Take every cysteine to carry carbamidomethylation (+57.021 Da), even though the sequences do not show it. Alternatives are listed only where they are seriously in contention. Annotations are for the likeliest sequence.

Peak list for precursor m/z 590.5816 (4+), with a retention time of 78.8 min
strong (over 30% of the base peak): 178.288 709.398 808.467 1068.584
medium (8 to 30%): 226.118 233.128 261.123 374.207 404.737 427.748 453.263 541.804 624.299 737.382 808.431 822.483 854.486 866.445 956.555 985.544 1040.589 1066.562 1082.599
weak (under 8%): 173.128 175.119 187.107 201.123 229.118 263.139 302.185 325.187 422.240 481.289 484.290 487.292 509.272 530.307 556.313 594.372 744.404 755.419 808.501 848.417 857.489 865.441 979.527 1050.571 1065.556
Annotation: {"int LS-CO": 173.13, "int LS": 201.12, "int PQ": 226.12, "int LD": 229.12, "int PY-CO": 233.13, "int PY": 261.12, "int PQV": 325.19, "int PYL": 374.21, "b7^2": 404.74, "y3": 422.24, "b8^2": 453.26, "b4": 481.29, "int PYLL": 487.29, "y4": 509.27, "b5": 594.37, "y5": 624.30, "b6": 709.40, "y6": 737.38, "b7": 808.47, "y7-NH3": 848.42, "y7": 865.44, "a9": 1040.59, "b9-H2O": 1050.57, "y9": 1065.56, "y9 M+1": 1066.56, "b9": 1068.58}
Rank 1: RPQVLDVPYLLSIQLDSFQK (confidence 0.99)
PTMs: none; Calculated mass: 2358.2947 Da; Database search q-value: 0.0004; Protein match: DNA-directed RNA polymerase subunit beta (rpoB, P0A8V4); Position in protein: 18-37; Protein's organism: Escherichia coli; Precursor neutral mass: 2358.297 Da; Residues whose order the peaks leave open: R1-V4, S12-I13, F18-K20

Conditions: The sample material stems from Escherichia coli. Experimental condition: run type: fraction series; strain: K12; material: affinity pull-down eluate from cell lysate; genotype: SPA-tagged yacL; treatment: anti-FLAG pull-down, bait YacL; extract: sulfo-SDA crosslinked tryptic peptides, peptide size exclusion fraction; fraction: SEC fraction 09. Protein digestion was performed with trypsin. Instrument for these spectra: Orbitrap Fusion Lumos.